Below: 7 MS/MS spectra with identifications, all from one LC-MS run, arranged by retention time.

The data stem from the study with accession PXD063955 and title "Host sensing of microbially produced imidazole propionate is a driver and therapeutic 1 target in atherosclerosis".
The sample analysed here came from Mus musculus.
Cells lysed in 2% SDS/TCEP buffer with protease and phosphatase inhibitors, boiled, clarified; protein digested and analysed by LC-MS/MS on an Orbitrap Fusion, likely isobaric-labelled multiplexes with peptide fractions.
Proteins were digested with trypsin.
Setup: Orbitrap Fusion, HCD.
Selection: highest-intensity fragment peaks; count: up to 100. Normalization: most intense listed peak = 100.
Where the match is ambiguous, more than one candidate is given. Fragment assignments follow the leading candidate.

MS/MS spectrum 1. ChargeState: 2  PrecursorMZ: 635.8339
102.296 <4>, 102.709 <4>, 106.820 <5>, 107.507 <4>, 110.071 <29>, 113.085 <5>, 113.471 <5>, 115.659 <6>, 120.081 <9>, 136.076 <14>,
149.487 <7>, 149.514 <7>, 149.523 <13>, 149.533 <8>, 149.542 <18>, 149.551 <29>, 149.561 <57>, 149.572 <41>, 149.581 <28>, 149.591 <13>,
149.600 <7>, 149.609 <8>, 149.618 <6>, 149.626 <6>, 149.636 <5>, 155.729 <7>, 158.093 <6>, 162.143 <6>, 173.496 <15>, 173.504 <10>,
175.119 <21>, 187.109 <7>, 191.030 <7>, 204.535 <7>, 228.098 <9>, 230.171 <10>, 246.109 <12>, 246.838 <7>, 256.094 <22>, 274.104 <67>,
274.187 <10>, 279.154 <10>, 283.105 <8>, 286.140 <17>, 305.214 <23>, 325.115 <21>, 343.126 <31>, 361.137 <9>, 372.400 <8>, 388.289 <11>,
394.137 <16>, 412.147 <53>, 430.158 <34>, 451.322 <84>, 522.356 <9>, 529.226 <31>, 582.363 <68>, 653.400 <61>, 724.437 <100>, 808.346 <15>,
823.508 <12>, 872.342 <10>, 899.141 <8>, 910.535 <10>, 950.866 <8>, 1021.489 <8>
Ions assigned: 451.322 -> y1; 582.363 -> y2; 653.400 -> y3; 724.437 -> y4; 823.508 -> y5; 910.535 -> y6; 274.104 -> b3; 361.137 -> b4; 256.094 -> b3-H2O; 343.126 -> b4-H2O; 430.158 -> b5-H2O; 529.226 -> b6-H2O; 246.109 -> a3; 187.109 -> int(SV); 305.214 -> intact tag
What it could be:
* [Acetyl]-SGSSSVAAMK[TMTpro] [99%]
Chemical formula: C46[13C]7H92N12[15N]2O19S | Cleavages seen: 7 of 9 | Source protein: Guanine nucleotide-binding protein G(I)/G(S)/G(O) subunit gamma-5 (Gng5, Q80SZ7)

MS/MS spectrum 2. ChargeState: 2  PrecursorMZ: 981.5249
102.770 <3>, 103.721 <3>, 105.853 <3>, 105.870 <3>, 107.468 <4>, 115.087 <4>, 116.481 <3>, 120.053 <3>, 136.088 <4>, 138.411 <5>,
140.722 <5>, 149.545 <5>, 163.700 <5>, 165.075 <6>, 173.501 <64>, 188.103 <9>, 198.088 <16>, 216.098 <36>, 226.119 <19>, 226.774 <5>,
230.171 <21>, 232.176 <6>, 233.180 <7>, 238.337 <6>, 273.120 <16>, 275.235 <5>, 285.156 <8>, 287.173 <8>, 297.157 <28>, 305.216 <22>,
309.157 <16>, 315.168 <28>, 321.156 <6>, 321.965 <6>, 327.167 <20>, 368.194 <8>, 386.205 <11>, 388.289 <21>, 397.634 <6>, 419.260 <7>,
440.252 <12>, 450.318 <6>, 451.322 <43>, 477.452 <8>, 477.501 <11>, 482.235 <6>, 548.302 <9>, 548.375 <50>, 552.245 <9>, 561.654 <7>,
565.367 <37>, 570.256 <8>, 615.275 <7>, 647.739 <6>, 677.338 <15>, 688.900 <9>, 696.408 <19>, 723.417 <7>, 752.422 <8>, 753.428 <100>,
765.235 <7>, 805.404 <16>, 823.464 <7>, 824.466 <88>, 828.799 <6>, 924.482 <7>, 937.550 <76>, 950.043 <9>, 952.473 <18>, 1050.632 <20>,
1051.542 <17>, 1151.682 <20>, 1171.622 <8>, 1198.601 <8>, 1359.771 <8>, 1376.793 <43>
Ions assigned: 451.322 -> y1; 548.375 -> y2; 419.260 -> b1; 548.302 -> b2; 805.404 -> b4; 952.473 -> b5; 1051.542 -> b6; 1198.601 -> b7; 924.482 -> a5; 305.216 -> intact tag
What it could be:
* [TMTpro]-NEEQFVFSEPK[TMTpro] [99%]
Chemical formula: C77[13C]14H138N16[15N]4O27 | Cleavages seen: 8 of 10 | Source protein: Maternal embryonic leucine zipper kinase (Melk, Q61846)

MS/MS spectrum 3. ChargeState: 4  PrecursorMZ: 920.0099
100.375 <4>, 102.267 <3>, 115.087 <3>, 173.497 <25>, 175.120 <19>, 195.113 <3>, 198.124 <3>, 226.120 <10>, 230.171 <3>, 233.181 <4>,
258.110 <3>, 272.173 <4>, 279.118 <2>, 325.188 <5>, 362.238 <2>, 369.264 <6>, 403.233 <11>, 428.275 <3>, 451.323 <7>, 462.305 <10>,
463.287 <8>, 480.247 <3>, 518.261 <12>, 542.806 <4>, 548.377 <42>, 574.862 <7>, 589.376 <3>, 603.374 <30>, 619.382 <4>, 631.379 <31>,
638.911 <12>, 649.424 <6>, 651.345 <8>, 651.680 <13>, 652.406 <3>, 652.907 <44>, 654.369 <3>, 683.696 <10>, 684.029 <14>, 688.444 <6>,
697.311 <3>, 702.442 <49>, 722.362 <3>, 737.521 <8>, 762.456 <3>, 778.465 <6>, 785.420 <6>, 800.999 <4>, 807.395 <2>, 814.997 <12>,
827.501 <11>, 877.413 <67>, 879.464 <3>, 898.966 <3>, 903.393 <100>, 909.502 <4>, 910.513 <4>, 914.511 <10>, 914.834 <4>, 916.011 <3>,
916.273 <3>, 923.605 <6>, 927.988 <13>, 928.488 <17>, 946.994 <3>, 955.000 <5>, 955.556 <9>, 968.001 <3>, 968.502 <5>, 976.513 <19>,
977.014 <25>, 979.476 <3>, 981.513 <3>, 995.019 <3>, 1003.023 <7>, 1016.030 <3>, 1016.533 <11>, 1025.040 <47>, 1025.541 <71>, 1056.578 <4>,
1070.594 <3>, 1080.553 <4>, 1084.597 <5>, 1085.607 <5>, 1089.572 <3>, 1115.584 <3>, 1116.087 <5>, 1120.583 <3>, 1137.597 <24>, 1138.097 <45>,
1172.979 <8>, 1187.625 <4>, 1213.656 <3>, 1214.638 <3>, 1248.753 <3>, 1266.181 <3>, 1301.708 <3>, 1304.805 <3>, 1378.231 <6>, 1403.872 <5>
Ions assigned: 175.120 -> y1; 272.173 -> y2; 428.275 -> y3; 654.369 -> y5; 1070.594 -> y9; 785.420 -> y14++; 879.464 -> y16++; 927.988 -> y17++; 976.513 -> y18++; 651.345 -> y18+++; 1025.040 -> y19++; 683.696 -> y19+++; 1137.597 -> y21++; 737.521 -> b1; 369.264 -> b1++; 923.605 -> b2; 462.305 -> b2++; 574.862 -> b4++; 603.374 -> b5++; 1304.805 -> b6; 652.907 -> b6++; 1403.872 -> b7; 702.442 -> b7++; 814.997 -> b9++; 968.001 -> y18-NH3++; 1016.030 -> y19-H2O++; 1016.533 -> y19-NH3++; 1080.553 -> y20-NH3++; 325.188 -> int(VPQ); 480.247 -> int(PPPST); 651.680 -> y18+++ 13C; 684.029 -> y19+++ 13C; 928.488 -> y17++ 13C; 968.502 -> y18-NH3++ 13C; 977.014 -> y18++ 13C; 1025.541 -> y19++ 13C; 1138.097 -> y21++ 13C
What it could be:
* [TMTpro]-K[TMTpro]WPQGVVPQPPPSTPATTEITTTPERPR [99%]
Chemical formula: C153[13C]14H268N40[15N]4O48 | Cleavages seen: 16 of 27 | Source protein: Multifunctional protein CAD (Cad, B2RQC6)

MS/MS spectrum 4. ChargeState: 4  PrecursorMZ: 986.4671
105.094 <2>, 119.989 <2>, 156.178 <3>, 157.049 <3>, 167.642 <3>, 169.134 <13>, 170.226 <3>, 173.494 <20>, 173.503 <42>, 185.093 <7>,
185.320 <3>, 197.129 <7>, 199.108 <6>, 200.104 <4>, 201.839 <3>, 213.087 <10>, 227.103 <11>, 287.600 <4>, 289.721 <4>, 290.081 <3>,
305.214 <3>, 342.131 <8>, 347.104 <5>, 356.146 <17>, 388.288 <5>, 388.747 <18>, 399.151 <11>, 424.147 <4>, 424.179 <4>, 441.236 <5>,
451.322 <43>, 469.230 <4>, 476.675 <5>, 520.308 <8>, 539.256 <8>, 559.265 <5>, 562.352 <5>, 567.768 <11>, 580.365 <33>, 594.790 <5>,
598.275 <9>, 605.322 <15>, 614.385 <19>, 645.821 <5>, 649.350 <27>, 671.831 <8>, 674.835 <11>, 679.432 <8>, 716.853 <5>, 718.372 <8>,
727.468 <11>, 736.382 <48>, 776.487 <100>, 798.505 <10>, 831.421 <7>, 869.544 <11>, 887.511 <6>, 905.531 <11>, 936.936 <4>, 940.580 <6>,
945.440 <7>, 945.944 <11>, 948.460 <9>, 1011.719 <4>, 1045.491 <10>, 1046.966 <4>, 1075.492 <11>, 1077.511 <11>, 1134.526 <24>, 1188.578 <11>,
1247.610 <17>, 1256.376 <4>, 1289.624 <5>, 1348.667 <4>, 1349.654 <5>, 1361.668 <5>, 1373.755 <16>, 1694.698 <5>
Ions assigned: 451.322 -> y1; 580.365 -> y2; 679.432 -> y3; 776.487 -> y4; 388.747 -> y4++; 905.531 -> y5; 1373.755 -> y9; 520.308 -> b3; 649.350 -> b4; 736.382 -> b5; 948.460 -> b7; 1077.511 -> b8; 1134.526 -> b9; 1247.610 -> b10; 1348.667 -> b11; 562.352 -> y2-H2O; 887.511 -> y5-H2O; 718.372 -> b5-H2O; 169.134 -> int(PV-CO); 185.093 -> int(SP); 197.129 -> int(PV); 199.108 -> int(TP); 213.087 -> int(PD); 227.103 -> int(PE); 290.081 -> int(EC[Carbamidomethyl]); 342.131 -> int(PDE); 347.104 -> int(GEC[Carbamidomethyl]); 356.146 -> int(PEE); 399.151 -> int(PDEG); 469.230 -> int(PEEL); 598.275 -> int(PEELE); 305.214 -> intact tag
What it could be:
* [TMTpro]-GSAESPDEGITTTEGEGEC[Carbamidomethyl]EQTPEELEPVEK[TMTpro] [90%]
Chemical formula: C151[13C]14H262N36[15N]4O68S | Cleavages seen: 14 of 30 | Source protein: Microtubule-associated protein 1B (Map1b, P14873)
Likely interfering peptide: [TMTpro]-EGNPEEDITADQTNAQAAALYK[TMTpro] (3+), giving 605.322 -> b3; 614.385 -> y2; 727.468 -> y3; 798.505 -> y4; 831.421 -> b5; 869.544 -> y5; 940.580 -> y6; 1075.492 -> b7; 1188.578 -> b8; 1289.624 -> b9

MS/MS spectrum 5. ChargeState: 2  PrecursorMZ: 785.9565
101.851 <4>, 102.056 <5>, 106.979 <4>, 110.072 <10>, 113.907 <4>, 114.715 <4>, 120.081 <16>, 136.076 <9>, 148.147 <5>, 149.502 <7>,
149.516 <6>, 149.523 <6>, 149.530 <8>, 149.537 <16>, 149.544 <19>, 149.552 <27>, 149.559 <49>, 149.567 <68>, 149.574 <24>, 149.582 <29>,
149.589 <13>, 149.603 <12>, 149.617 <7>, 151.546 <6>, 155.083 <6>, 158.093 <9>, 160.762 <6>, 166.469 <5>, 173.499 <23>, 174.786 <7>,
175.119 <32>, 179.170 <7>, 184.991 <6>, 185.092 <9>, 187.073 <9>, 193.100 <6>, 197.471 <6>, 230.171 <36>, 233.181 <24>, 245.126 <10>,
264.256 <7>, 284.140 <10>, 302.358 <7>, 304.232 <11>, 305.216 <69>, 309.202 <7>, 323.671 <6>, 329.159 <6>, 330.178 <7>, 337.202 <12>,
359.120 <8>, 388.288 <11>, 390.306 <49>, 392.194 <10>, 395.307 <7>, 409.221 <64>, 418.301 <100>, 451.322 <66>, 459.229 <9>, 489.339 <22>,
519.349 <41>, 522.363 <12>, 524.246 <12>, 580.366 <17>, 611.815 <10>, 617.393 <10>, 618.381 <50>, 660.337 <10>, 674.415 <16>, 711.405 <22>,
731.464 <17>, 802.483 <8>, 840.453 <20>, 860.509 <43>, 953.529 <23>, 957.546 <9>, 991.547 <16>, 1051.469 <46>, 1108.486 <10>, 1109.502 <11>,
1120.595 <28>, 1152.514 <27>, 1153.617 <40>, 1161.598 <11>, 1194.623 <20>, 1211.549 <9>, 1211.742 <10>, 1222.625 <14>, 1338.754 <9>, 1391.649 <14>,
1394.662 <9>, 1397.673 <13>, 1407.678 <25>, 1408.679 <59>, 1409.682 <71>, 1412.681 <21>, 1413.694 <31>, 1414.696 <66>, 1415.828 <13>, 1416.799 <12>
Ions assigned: 451.322 -> y1; 580.366 -> y2; 711.405 -> y3; 840.453 -> y4; 953.529 -> y5; 1153.617 -> y7; 418.301 -> b1; 489.339 -> b2; 618.381 -> b3; 731.464 -> b4; 860.509 -> b5; 991.547 -> b6; 1120.595 -> b7; 390.306 -> a1; 102.056 -> immonium E; 305.216 -> intact tag
What it could be:
* [TMTpro]-IAELEMEK[TMTpro] [99%]
Chemical formula: C57[13C]14H121N11[15N]4O21S | Cleavages seen: 7 of 7 | Source protein: Golgb1 protein (Golgb1, B2RWW2)

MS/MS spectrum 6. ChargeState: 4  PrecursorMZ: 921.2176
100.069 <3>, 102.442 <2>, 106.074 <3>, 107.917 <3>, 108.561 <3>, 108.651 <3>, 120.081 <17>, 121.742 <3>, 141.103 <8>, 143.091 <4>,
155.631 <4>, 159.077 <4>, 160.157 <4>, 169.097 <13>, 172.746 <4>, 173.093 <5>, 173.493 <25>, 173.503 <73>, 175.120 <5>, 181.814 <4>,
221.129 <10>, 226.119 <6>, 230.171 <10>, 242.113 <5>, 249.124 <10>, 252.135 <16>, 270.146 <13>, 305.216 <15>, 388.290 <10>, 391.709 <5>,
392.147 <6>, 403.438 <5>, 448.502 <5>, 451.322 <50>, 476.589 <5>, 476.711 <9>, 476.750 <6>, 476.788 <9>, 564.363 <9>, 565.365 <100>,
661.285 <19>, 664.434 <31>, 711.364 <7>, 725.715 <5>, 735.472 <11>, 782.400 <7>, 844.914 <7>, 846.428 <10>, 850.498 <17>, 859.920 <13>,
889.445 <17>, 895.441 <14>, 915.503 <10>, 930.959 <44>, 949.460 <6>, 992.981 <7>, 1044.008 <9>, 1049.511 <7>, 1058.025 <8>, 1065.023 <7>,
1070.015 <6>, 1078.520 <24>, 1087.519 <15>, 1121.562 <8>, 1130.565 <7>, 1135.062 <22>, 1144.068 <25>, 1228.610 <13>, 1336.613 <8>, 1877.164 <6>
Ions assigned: 451.322 -> y1; 565.365 -> y2; 664.434 -> y3; 735.472 -> y4; 850.498 -> y5; 859.920 -> b13++; 895.441 -> b14++; 930.959 -> b15++; 1044.008 -> b17++; 1087.519 -> b18++; 1144.068 -> b19++; 1078.520 -> b18-H2O++; 1135.062 -> b19-H2O++; 141.103 -> int(AP-CO); 159.077 -> int(AS); 169.097 -> int(AP); 173.093 -> int(AT); 221.129 -> int(TF-CO); 249.124 -> int(TF); 252.135 -> int(PAT-H2O); 270.146 -> int(PAT); 392.147 -> int(FED); 661.285 -> int(PATFED); 120.081 -> immonium F; 305.216 -> intact tag
What it could be:
* [TMTpro]-TASIDSNQEPYAHAAPESIPATFEDAVNK[TMTpro] [90%]
Chemical formula: C149[13C]14H251N37[15N]4O55 | Cleavages seen: 11 of 28 | Source protein: NAD-dependent malic enzyme, mitochondrial (Me2, Q99KE1)

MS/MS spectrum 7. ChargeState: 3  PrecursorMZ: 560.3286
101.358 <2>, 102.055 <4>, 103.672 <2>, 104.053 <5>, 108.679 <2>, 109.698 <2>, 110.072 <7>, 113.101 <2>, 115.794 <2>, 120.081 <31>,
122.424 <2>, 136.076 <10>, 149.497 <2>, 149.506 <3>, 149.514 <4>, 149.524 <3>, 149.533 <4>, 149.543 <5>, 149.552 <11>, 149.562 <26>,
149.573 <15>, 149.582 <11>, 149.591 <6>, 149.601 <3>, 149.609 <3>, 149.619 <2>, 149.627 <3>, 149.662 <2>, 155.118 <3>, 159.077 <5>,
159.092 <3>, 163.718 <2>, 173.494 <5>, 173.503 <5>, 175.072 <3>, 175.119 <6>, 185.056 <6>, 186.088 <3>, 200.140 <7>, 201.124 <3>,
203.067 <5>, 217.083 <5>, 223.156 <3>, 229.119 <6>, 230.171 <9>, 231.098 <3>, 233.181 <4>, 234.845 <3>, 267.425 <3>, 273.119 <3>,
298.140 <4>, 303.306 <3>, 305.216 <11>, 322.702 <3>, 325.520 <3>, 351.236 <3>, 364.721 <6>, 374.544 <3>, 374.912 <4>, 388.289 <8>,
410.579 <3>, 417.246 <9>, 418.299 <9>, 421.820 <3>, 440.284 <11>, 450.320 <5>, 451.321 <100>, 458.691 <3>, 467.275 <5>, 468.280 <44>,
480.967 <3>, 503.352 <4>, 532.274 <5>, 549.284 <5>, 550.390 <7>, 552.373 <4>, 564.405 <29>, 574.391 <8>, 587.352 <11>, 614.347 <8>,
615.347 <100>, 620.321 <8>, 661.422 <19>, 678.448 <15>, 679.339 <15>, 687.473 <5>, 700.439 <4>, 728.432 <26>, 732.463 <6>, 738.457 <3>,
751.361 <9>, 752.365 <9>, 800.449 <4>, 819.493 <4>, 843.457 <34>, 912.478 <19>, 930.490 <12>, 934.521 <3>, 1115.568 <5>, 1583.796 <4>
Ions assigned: 451.321 -> y1; 564.405 -> y2; 678.448 -> y3; 468.280 -> b1; 615.347 -> b2; 728.432 -> b3; 843.457 -> b4; 930.490 -> b5; 1115.568 -> b7; 661.422 -> y3-NH3; 732.463 -> y4-NH3; 819.493 -> y5-NH3; 934.521 -> y6-NH3; 467.275 -> y6-H2O++; 912.478 -> b5-H2O; 440.284 -> a1; 587.352 -> a2; 700.439 -> a3; 159.077 -> int(SA); 175.072 -> int(DS-CO); 185.056 -> int(DS-H2O); 186.088 -> int(AN); 201.124 -> int(ID-CO); 203.067 -> int(DS); 229.119 -> int(ID); 273.119 -> int(SAN); 120.081 -> immonium F; 136.076 -> immonium Y; 305.216 -> intact tag
What it could be:
* [TMTpro]-YFIDSANLK[TMTpro] [99%]
Chemical formula: C66[13C]14H125N13[15N]4O21 | Cleavages seen: 8 of 8